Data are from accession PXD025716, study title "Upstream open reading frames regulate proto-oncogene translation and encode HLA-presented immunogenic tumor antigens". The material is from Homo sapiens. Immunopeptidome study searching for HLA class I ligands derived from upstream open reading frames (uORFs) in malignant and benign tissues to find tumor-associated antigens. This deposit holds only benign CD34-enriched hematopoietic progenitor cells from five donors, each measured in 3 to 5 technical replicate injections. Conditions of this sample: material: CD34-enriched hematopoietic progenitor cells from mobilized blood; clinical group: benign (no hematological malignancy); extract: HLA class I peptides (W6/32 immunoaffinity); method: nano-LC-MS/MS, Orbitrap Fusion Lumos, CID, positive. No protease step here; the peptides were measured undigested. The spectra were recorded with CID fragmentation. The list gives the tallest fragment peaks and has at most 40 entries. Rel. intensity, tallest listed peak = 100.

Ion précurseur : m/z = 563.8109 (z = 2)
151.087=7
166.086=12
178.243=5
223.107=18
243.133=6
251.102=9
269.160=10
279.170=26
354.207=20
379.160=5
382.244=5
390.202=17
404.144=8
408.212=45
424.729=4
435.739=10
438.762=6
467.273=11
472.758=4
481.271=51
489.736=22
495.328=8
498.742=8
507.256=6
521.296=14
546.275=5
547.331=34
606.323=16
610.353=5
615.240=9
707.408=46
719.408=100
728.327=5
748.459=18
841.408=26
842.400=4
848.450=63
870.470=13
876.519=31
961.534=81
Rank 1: SYQKVIELF
Posterior probability: 99%
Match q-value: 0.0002 | Protein match: Lymphokine-activated killer T-cell-originated protein kinase (PBK, Q96KB5) | Species: Homo sapiens | Precursor neutral mass: 1125.607 Da | Residues the ladder does not order: S1-Y2
Matched peaks:
m/z 166.086: y1
m/z 223.107: a2
m/z 243.133: IE internal
m/z 251.102: b2
m/z 279.170: y2
m/z 379.160: b3
m/z 390.202: y3-H2O
m/z 408.212: y3
m/z 424.729: b7^2
m/z 438.762: y7^2
m/z 472.758: b8-NH3^2
m/z 481.271: b8^2
m/z 507.256: b4
m/z 521.296: y4
m/z 606.323: b5
m/z 719.408: b6
m/z 748.459: y6
m/z 848.450: b7
m/z 876.519: y7
m/z 961.534: b8